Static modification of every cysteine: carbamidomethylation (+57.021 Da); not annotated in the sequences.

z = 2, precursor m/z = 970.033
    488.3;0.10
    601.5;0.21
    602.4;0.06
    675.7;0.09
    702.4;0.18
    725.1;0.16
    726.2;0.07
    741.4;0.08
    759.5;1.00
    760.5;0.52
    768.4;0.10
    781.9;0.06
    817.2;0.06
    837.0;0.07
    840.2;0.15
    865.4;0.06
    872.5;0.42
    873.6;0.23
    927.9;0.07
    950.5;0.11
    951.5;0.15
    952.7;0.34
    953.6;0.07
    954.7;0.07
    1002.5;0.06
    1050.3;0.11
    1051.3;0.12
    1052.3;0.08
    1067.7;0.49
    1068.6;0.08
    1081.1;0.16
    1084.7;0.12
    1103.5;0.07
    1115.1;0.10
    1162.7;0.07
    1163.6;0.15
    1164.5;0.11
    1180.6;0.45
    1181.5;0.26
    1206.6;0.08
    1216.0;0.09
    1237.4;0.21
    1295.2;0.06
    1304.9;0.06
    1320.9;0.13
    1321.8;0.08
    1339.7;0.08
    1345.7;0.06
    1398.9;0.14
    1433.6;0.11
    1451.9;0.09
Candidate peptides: {"LADQLNAEIVLGTIQNAR": "90%"}
Modified residues: none; Elemental formula: C83H143N25O28; Monoisotopic mass: 1938.0534 Da; Matched intensity: 60%; Bond coverage: 7 of 17; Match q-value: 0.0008; Species: Oryza sativa
Labelled peaks:
488.3 y4
601.5 y5
602.4 y5 M+1
702.4 y6
741.4 y7-H2O
759.5 y7
760.5 y7 M+1
872.5 y8
873.6 y8 M+1
950.5 b9-H2O
951.5 b9-NH3
954.7 y9-NH3
1067.7 b10
1068.6 b10 M+1
1084.7 y10
1162.7 b11-H2O
1180.6 b11
1181.5 b11 M+1
1398.9 y13
1451.9 b14

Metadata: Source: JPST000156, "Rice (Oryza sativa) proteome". Source species: Oryza sativa. Experimental condition: material: undifferentiated cultured cells; extract: tryptic digest. Digested with trypsin. The data come from LTQ Orbitrap. Expect fragment mass errors of up to 0.5 m/z.